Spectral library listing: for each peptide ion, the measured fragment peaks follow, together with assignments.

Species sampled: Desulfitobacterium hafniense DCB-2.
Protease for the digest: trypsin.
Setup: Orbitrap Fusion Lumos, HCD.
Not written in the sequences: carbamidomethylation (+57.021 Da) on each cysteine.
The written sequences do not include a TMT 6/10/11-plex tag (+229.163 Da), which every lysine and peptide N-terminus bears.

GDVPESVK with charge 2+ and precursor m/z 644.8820
136.076; I=18 | 173.150; I=22 | 175.119; I=19 | 176.160; I=18 |
178.255; I=25 | 186.153; I=16 | 188.160; I=40 | 199.108; I=18 int(PE-CO) |
218.151; I=13 | 227.103; I=38 int(PE) | 230.171; I=324 tag ion | 230.178; I=28 |
259.198; I=19 a1 | 287.193; I=38 b1 | 288.204; I=17 | 296.125; I=28 int(PES-H2O) |
304.219; I=19 | 305.204; I=12 | 314.136; I=46 int(PES) | 330.235; I=95 |
376.278; I=255 y1 | 385.209; I=20 | 395.194; I=28 | 401.217; I=14 |
402.221; I=999 b2 | 404.252; I=16 | 413.204; I=19 int(VPES) | 473.295; I=152 a3 |
475.347; I=77 y2 | 501.290; I=316 b3 | 559.310; I=13 | 562.379; I=176 y3 |
598.343; I=33 b4 | 630.348; I=46 | 631.347; I=46 | 634.355; I=34 |
635.877; I=31 precursor-H2O^2 | 673.411; I=17 y4-H2O | 691.422; I=51 y4 | 699.391; I=51 a5 |
727.386; I=130 b5 | 729.417; I=14 | 770.465; I=18 y5-H2O | 786.423; I=38 a6 |
788.475; I=587 y5 | 796.407; I=39 b6-H2O | 814.418; I=135 b6 | 867.482; I=14 |
885.492; I=50 a7 | 887.544; I=177 y6 | 895.476; I=20 b7-H2O | 913.487; I=67 b7 |
931.499; I=38 | 1001.472; I=15 | 1002.571; I=34 y7 | 1059.593; I=80 |
1112.621; I=16 | 1113.612; I=33 | 1116.619; I=23 | 1130.542; I=22 |
1130.632; I=244 | 1131.541; I=23 | 1131.630; I=297 | 1134.637; I=193
Conf.: 0.99

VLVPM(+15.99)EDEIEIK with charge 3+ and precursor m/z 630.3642
102.055; I=23 immonium E | 153.103; I=36 | 176.161; I=10 | 181.098; I=48 |
185.057; I=12 | 197.129; I=44 int(VP) | 215.140; I=43 int(EI-CO) | 217.083; I=15 int(ED-CO) |
217.102; I=10 int(PM(+15.99)-CO) | 227.067; I=26 int(ED-H2O) | 230.171; I=146 tag ion | 243.135; I=27 int(EI) |
245.078; I=51 int(ED) | 245.097; I=131 int(PM(+15.99)) | 277.087; I=23 int(M(+15.99)E) | 301.245; I=56 a1 |
310.141; I=19 | 319.728; I=25 | 328.257; I=10 | 329.241; I=172 b1 |
338.100; I=13 | 346.145; I=10 | 356.111; I=18 int(EDE-H2O) | 374.122; I=11 int(EDE) |
374.140; I=72 int(PM(+15.99)E) | 376.278; I=378 y1 | 392.114; I=25 int(M(+15.99)ED) | 411.771; I=10 |
414.330; I=34 a2 | 425.169; I=60 | 441.342; I=12 | 442.326; I=502 b2 |
447.289; I=12 | 471.157; I=16 | 483.282; I=29 | 489.168; I=201 int(PM(+15.99)ED) |
489.363; I=330 y2 | 491.168; I=15 | 513.400; I=97 a3 | 536.202; I=10 |
540.391; I=16 | 541.394; I=999 b3 | 547.804; I=15 | 554.213; I=25 |
590.216; I=18 | 600.200; I=14 | 600.396; I=73 y3-H2O | 618.211; I=52 int(PM(+15.99)EDE) |
618.406; I=386 y3 | 638.448; I=11 b4 | 721.485; I=24 b5-CH4SO | 731.491; I=118 y4 |
785.484; I=42 b5 | 842.523; I=27 y5-H2O | 850.529; I=11 b6-CH4SO | 860.534; I=40 y5 |
914.527; I=15 b6 | 965.556; I=29 b7-CH4SO | 975.561; I=23 y6 | 1029.555; I=21 b7 |
1094.599; I=28 b8-CH4SO | 1104.605; I=14 y7 | 1158.597; I=41 b8
Conf.: 0.99

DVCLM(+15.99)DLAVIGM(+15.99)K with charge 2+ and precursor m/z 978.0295
109.748; I=30 | 110.072; I=93 | 112.351; I=30 | 120.081; I=44 |
134.061; I=36 | 136.076; I=72 | 155.799; I=39 | 156.827; I=35 |
156.832; I=37 | 159.093; I=44 | 167.071; I=32 | 173.206; I=37 |
175.119; I=75 | 178.252; I=999 | 188.160; I=82 | 195.497; I=39 |
212.103; I=48 | 223.641; I=44 | 229.167; I=51 | 230.171; I=644 tag ion |
242.731; I=44 | 248.182; I=47 | 263.391; I=41 | 273.214; I=64 |
301.245; I=50 | 311.835; I=44 | 317.204; I=53 a1 | 339.183; I=41 |
343.255; I=64 | 345.199; I=218 b1 | 351.438; I=43 | 376.277; I=258 y1 |
397.493; I=48 | 398.547; I=41 | 404.398; I=49 | 416.272; I=66 a2 |
438.845; I=44 | 444.267; I=93 b2 | 493.237; I=42 | 494.929; I=48 |
516.337; I=184 y3-CH4SO | 576.303; I=73 a3 | 604.299; I=148 b3 | 629.421; I=106 y4-CH4SO |
643.437; I=133 | 689.390; I=76 a4 | 693.414; I=47 y4 | 703.510; I=52 |
717.381; I=124 b4 | 728.488; I=64 y5-CH4SO | 744.372; I=53 | 756.474; I=50 |
914.028; I=257 | 915.446; I=309 b6-CH4SO | 934.643; I=56 | 1027.636; I=54 y8-CH4SO |
1028.533; I=59 b7-CH4SO | 1099.571; I=160 b8-CH4SO | 1198.640; I=70 b9-CH4SO | 1223.729; I=49 |
1408.336; I=50 | 1601.825; I=49 | 1625.897; I=56 | 1666.816; I=50
Conf.: 0.98

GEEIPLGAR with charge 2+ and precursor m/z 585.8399
110.072; I=93 | 120.081; I=580 | 141.067; I=36 | 158.093; I=117 y1-NH3 |
172.072; I=77 | 173.129; I=117 | 175.120; I=360 y1 | 186.088; I=35 |
201.124; I=56 | 212.104; I=35 | 215.115; I=54 | 230.171; I=169 tag ion |
243.110; I=40 | 257.162; I=84 y5^2 | 268.167; I=35 | 269.126; I=40 |
274.189; I=999 | 286.152; I=54 y3-NH3 | 287.193; I=36 b1 | 331.220; I=99 |
344.147; I=35 | 388.242; I=55 a2 | 389.216; I=86 | 416.237; I=48 b2 |
418.252; I=75 | 491.306; I=47 | 496.290; I=73 y5-NH3 | 501.290; I=48 |
501.326; I=57 | 513.317; I=69 y5 | 517.285; I=55 a3 | 518.259; I=173 |
519.301; I=143 | 532.295; I=50 | 545.280; I=243 b3 | 548.327; I=59 |
558.312; I=68 | 576.322; I=812 | 617.328; I=140 | 626.401; I=61 y6 |
630.370; I=48 a4 | 658.364; I=211 b4 | 695.396; I=326 | 718.376; I=193 |
723.391; I=449 | 789.414; I=43 | 794.428; I=82 | 795.432; I=83 |
846.435; I=60 | 847.438; I=77 | 851.449; I=37 | 852.453; I=46 |
903.457; I=53 | 904.459; I=66 | 941.509; I=40 | 960.478; I=107 |
961.481; I=166 | 965.493; I=38 | 966.496; I=63 | 1012.546; I=99 |
1013.546; I=121 | 1015.556; I=95 | 1016.554; I=99 | 1032.518; I=36
Conf.: 0.99

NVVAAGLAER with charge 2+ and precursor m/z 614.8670
102.055; I=82 immonium E | 110.072; I=89 | 112.087; I=62 immonium R-NH3 | 116.071; I=101 |
156.077; I=93 | 158.093; I=168 y1-NH3 | 175.120; I=932 y1 | 176.160; I=72 |
178.249; I=172 | 178.256; I=195 | 186.154; I=69 | 188.160; I=166 |
201.088; I=94 | 226.120; I=82 | 230.171; I=999 tag ion | 235.120; I=97 |
242.151; I=95 int(VAA) | 269.125; I=161 | 273.214; I=65 | 287.136; I=116 y2-NH3 |
314.191; I=61 | 316.220; I=153 a1 | 344.215; I=613 b1 | 344.743; I=68 |
358.174; I=135 y3-NH3 | 359.215; I=81 | 384.225; I=61 | 415.289; I=271 a2 |
443.284; I=394 b2 | 457.801; I=130 | 471.297; I=64 | 471.800; I=73 |
522.323; I=177 | 536.320; I=275 | 542.353; I=301 b3 | 545.307; I=72 y5 |
559.348; I=81 | 564.832; I=265 | 606.362; I=69 | 606.854; I=134 |
684.428; I=110 b5 | 685.431; I=179 | 687.381; I=123 y7 | 688.384; I=253 |
741.449; I=390 b6 | 742.451; I=595 | 786.450; I=180 y8 | 787.453; I=326 |
827.541; I=67 | 854.534; I=96 b7 | 855.536; I=231 | 885.516; I=119 y9 |
886.520; I=320 | 896.505; I=66 | 926.573; I=126 | 970.529; I=68 |
1000.563; I=306 | 1054.576; I=128 | 1055.617; I=77 | 1057.585; I=72 |
1070.596; I=66 | 1071.600; I=952 | 1072.600; I=996 | 1074.609; I=573
Conf.: 0.99

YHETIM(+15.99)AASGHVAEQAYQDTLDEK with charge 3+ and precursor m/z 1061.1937
110.072; I=999 immonium H | 167.094; I=250 int(GH-CO) | 195.089; I=113 int(GH) | 209.141; I=116 int(HV-CO) |
230.171; I=752 tag ion | 237.136; I=83 int(HV) | 254.126; I=113 | 282.121; I=112 int(SGH) |
365.241; I=160 a1 | 371.692; I=93 b4-H2O^2 | 376.278; I=364 y1 | 380.697; I=136 b4^2 |
393.236; I=278 b1 | 428.235; I=72 b5-H2O^2 | 437.240; I=97 b5^2 | 478.759; I=178 |
487.311; I=85 y2-H2O | 502.301; I=128 a2 | 505.322; I=784 y2 | 510.758; I=243 b6^2 |
514.277; I=98 | 530.296; I=272 b2 | 546.277; I=141 b7^2 | 620.349; I=319 y3 |
631.344; I=70 a3 | 659.339; I=371 b3 | 676.356; I=263 | 676.857; I=290 |
690.353; I=186 | 690.854; I=238 | 708.355; I=184 | 708.856; I=287 |
722.353; I=107 b11^2 | 722.854; I=141 b11^2+i | 732.392; I=71 a4 | 733.434; I=181 y4 |
739.888; I=79 | 740.389; I=105 | 742.377; I=84 b4-H2O | 760.388; I=421 b4 |
775.908; I=97 | 834.482; I=372 y5 | 840.429; I=78 | 845.477; I=270 a5 |
855.461; I=89 b5-H2O | 873.472; I=394 b5 | 949.509; I=251 y6 | 956.510; I=268 b6-CH4SO |
1020.509; I=115 b6 | 1027.547; I=203 b7-CH4SO | 1077.569; I=149 y7 | 1091.546; I=88 b7 |
1098.585; I=179 b8-CH4SO | 1162.583; I=93 b8 | 1167.606; I=74 | 1185.617; I=110 b9-CH4SO |
1224.627; I=157 | 1240.632; I=176 y8 | 1242.638; I=352 b10-CH4SO | 1306.637; I=128 b10 |
1307.639; I=143 b10+i | 1311.669; I=109 y9 | 1312.672; I=126 y9+i | 1640.812; I=98
Conf.: 0.99